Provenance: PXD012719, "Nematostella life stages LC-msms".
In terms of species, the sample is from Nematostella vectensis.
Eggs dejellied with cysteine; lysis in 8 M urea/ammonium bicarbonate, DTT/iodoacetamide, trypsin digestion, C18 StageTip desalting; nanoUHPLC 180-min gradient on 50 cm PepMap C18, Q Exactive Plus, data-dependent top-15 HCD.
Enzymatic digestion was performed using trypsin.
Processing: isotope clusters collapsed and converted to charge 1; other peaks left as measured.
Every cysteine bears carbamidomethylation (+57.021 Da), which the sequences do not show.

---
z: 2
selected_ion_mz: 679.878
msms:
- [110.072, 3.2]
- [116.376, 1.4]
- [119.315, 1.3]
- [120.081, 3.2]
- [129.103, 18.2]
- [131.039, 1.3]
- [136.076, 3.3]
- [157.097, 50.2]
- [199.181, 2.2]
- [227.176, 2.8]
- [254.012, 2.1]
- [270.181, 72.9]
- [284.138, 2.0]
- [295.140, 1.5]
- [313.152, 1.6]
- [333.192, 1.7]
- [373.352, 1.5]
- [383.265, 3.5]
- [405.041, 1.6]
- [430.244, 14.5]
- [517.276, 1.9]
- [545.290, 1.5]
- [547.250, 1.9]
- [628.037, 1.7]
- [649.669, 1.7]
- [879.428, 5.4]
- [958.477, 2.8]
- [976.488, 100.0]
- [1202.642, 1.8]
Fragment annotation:
F immonium	120.081
a1	129.103
b1	157.097
internal-LI-CO	199.181
internal-LI	227.176
b2	270.181
internal-PW	284.138
internal-PTN-H2O	295.140
internal-PTN	313.152
y2	333.192
b3	383.265
y3	430.244
y4	517.276
y9²⁺	545.290
internal-PTNFS	547.250
y7	879.428
y8-H2O	958.477
y8	976.488
Ranked matches:
* (carb)-ILIPTNFSPWK - 85%
Theoretical neutral mass: 1357.7394 Da | Explained intensity: 93% | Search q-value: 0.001 | Source protein: NIPSNAP domain-containing protein (NEMVEDRAFT_v1g186249, A7S6D8) | Residues: 231-241 | Organism: Nematostella vectensis | Observed mass: 1357.741 Da | Residues whose order the peaks leave open: T5-F7, W10-K11